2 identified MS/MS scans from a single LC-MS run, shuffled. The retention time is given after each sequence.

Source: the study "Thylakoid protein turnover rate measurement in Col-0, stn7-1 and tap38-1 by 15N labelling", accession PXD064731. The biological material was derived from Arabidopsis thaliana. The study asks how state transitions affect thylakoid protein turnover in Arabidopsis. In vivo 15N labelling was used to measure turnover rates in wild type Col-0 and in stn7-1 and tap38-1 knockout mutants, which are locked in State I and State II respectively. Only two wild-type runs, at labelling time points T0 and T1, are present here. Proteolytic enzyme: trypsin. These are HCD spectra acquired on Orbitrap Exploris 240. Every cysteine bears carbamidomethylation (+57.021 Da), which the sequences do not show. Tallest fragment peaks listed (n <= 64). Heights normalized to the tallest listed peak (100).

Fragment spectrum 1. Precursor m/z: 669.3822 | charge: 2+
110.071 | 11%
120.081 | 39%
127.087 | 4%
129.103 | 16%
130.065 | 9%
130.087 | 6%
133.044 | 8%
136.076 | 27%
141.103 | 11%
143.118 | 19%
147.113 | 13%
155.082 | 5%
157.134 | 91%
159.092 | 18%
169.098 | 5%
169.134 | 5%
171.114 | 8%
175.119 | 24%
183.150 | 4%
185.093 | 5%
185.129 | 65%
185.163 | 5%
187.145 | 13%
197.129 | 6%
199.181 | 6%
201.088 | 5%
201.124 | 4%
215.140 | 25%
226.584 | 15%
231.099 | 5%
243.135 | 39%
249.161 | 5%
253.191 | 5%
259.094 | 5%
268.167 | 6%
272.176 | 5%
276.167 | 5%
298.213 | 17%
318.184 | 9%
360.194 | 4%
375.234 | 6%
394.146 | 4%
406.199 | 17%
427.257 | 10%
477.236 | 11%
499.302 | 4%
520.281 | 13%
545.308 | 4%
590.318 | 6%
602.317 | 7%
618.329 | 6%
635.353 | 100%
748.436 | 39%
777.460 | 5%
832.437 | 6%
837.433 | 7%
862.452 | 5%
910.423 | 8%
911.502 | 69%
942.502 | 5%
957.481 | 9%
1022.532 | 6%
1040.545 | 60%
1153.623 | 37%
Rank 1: AIIQ[+0.9840]YLPYVTR
Match confidence: 99%
Peak annotations:
Y immonium	136.076
a2	157.134
y1	175.119
b2	185.129
internal-VT	201.124
internal-IQ[+0.9840]-CO	215.140
internal-IQ[+0.9840]	243.135
y2	276.167
b3	298.213
y5++	318.184
internal-PYV	360.194
y3	375.234
internal-IQ[+0.9840]Y	406.199
b4	427.257
b5	590.318
y5-NH3	618.329
y5	635.353
y6	748.436
y7	911.502
y8-H2O	1022.532
y8	1040.545
y9	1153.623
RT: 58.6 min

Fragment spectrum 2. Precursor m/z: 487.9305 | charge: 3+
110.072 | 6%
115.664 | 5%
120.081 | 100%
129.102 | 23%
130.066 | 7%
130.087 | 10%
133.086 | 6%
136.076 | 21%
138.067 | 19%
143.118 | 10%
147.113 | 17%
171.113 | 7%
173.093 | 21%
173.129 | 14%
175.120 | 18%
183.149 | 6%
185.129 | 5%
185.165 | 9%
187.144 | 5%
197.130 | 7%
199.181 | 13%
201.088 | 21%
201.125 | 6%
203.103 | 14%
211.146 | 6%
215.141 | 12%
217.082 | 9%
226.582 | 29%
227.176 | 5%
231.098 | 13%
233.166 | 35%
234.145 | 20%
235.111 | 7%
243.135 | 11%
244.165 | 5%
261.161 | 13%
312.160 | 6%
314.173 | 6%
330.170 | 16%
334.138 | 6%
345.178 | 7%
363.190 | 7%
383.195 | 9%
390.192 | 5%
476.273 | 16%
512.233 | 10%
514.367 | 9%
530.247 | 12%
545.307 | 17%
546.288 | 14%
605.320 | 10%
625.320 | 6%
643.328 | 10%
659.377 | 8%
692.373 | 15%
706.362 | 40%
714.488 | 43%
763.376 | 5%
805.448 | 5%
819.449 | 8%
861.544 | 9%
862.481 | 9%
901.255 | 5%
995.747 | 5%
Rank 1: AEISELITQ[+0.9840]LESK
Match confidence: 99%
Peak annotations:
y1-H2O	129.102
y1-NH3	130.087
y1	147.113
a2	173.093
b2	201.088
y2	234.145
b3	314.173
internal-EIS	330.170
y3-H2O	345.178
y3	363.190
b4-H2O	383.195
y4	476.273
b5-H2O	512.233
b5	530.247
y5	605.320
b6-H2O	625.320
b6	643.328
y6	706.362
y7	819.449
RT: 68.0 min